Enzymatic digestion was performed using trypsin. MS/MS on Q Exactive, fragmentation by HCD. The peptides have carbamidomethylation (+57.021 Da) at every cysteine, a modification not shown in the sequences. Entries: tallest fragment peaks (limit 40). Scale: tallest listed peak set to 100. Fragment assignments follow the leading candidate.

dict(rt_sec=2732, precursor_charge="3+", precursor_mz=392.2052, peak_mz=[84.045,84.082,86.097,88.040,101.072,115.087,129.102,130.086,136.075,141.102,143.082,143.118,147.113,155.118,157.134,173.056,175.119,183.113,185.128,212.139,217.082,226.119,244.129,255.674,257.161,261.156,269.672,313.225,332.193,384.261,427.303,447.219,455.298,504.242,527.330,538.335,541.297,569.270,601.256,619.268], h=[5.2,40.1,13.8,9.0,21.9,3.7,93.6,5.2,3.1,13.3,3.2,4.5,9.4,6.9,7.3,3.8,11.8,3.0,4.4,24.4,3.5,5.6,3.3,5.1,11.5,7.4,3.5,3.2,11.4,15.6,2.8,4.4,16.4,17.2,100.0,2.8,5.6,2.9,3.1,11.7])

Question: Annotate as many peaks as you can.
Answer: 84.08 (Imm-K-NH3), 86.10 (Imm-L/I), 88.04 (Imm-D), 129.10 (y1-H2O+), 130.09 (y1-NH3+), 147.11 (y1+), 183.11 (b2-NH3+), 244.13 (y2-NH3+), 261.16 (y2+), 269.67 (b6-H2O++), 313.23 (b3+), 332.19 (y3+), 384.26 (b4+), 427.30 (a5+), 447.22 (y4+), 455.30 (b5+), 504.24 (y5+), 538.34 (b6-H2O+), 601.26 (y6-H2O+), 619.27 (y6+)

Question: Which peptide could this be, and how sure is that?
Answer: KALAATDGDANK (90%)

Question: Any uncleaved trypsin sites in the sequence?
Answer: Missed cleavages: 1; C-terminal to K1.